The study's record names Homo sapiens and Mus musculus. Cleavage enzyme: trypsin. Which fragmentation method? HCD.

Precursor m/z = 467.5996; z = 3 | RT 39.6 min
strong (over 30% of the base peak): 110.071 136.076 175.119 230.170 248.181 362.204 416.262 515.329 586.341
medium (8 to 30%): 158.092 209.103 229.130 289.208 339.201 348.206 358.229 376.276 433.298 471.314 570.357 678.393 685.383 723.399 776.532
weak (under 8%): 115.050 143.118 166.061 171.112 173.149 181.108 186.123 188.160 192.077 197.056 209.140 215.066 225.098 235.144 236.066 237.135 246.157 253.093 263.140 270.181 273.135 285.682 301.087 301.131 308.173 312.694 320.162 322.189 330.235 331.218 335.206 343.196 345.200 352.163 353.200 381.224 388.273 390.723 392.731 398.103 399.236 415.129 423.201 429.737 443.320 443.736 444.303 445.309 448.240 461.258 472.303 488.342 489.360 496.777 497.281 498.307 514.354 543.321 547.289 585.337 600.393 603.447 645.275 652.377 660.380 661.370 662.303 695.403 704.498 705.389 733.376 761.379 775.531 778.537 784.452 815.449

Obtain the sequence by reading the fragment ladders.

The precursor, m/z 467.5996 with charge state 3+, has neutral mass 1399.777 Da.

Start at 19.018 (water plus a proton) and follow the y series from the C-terminus:
y1 175.119: +156.101 = R
y2 246.157: +71.038 = A
y4 416.262: +170.105 = maybe A + V, or G + L/I; order not shown
y5 515.329: +99.067 = V
y6 678.393: +163.064 = Y
y7 815.449: +137.056 = H
Interval from the last y ion to the full peptide (MH+): 585.34 = a gap, not read here

With a proton (1.007) as the starting point, the b ladder from the N-terminus reads:
b1 358.229: +357.222 = Q with the terminal +229.16
b2 471.314: +113.085 = L/I
b3 586.341: +115.027 = D
b4 723.399: +137.058 = H

Partial sequence: [TMT6plex]-QLDHYV<gap 170.105>AR. Mass does not tell L from I, so L stands for either.

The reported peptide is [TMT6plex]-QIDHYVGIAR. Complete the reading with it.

GI accounts for the 170.105 gap (calc. 170.106).
Whole peptide: calculated 1399.777 Da, measured 1399.777.

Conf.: confident, 99%
Fragment annotation: 586.341 [b3], 110.071 [imm(H)], 515.329 [y5], 416.262 [y4], 136.076 [imm(Y)], 362.204 [b4 2+], 230.170 [cleaved tag], 175.119 [y1], 678.393 [y6], 358.229 [b1], 723.399 [b4], 229.130 [y2-NH3], 471.314 [b2], 158.092 [y1-NH3], 705.389 [b4-H2O], 695.403 [a4], 253.093 [internal DH], 330.235 [a1], 225.098 [internal DH-CO], 399.236 [y4-NH3], 320.162 [internal YVG], 235.144 [internal YV-CO], 443.736 [b5 2+], 246.157 [y2], 661.370 [y6-NH3], 273.135 [internal HY-CO], 353.200 [b4-H2O 2+], 270.181 [internal VGI], 171.112 [internal GI], 498.307 [y5-NH3], 443.320 [a2], 143.118 [internal GI-CO], 815.449 [y7], 301.131 [internal HY], 263.140 [internal YV]